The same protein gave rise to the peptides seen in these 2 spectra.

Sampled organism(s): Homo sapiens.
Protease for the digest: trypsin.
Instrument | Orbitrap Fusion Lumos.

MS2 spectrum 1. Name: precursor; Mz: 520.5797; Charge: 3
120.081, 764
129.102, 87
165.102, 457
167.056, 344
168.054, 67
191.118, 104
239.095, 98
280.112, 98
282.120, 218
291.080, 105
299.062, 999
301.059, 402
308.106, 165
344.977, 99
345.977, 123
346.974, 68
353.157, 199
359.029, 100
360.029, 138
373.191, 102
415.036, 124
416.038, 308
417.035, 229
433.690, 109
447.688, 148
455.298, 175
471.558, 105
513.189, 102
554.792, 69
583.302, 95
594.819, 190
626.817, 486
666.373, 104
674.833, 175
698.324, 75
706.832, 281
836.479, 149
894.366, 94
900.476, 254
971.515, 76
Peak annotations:
900.476 → y7+
971.515 → y8+ +A
554.792 → y9++ +H
583.302 → y10++ +G
626.817 → y11++ +S
706.832 → y12++ +C(cam)
471.558 → y12+++
308.106 → b2+ +FC(cam)
894.366 → b8+
447.688 → b8++
129.102 → y1-H2O+
455.298 → y4-CH4SO+
836.479 → y7-CH4SO+
594.819 → y11-CH4SO++
674.833 → y12-CH4SO++
698.324 → y12-NH3++
280.112 → a2+
282.120 → SGH internal
353.157 → SGHA internal
373.191 → PM(ox)K internal
120.081 → imm F
Candidates, best first:
1. FC(cam)SGHAPHFPM(ox)KK [99%]

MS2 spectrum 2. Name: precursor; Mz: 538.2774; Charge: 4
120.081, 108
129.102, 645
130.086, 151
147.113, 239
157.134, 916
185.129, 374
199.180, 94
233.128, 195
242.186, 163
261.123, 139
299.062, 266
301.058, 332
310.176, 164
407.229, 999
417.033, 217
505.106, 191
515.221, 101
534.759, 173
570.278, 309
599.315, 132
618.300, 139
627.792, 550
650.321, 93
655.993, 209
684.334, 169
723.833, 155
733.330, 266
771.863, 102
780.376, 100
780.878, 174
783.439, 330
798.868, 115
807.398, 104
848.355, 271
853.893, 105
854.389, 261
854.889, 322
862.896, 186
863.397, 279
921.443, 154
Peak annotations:
147.113 → y1+ +K
310.176 → y2+ +Y
407.229 → y3+ +P
807.398 → y6+ +ERD
921.443 → y7+ +N
534.759 → y8++ +F
570.278 → y9++ +A
627.792 → y10++ +D
684.334 → y11++ +L
798.868 → y13++ +DN
862.896 → y14++ +Q
618.300 → y15+++ +K
655.993 → y16+++ +I
185.129 → b2+ +AL
783.439 → b7+
129.102 → y1-H2O+
130.086 → y1-NH3+
853.893 → y14-H2O++
854.389 → y14-NH3++
157.134 → a2+
233.128 → PY-CO internal
242.186 → IK internal
261.123 → PY internal
515.221 → NERD internal
120.081 → imm F
854.889 → y14-NH3++ M+1
863.397 → y14++ M+1
Candidates, best first:
1. ALIKQDNLDAFNERDPYK [99%]

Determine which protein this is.
Striatin-interacting protein 1 (STRIP1, Q5VSL9).

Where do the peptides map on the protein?
FCSGHAPHFPMKK (273-285), ALIKQDNLDAFNERDPYK (357-374).

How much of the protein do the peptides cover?
Coverage by residue: 31 of 837 (4%).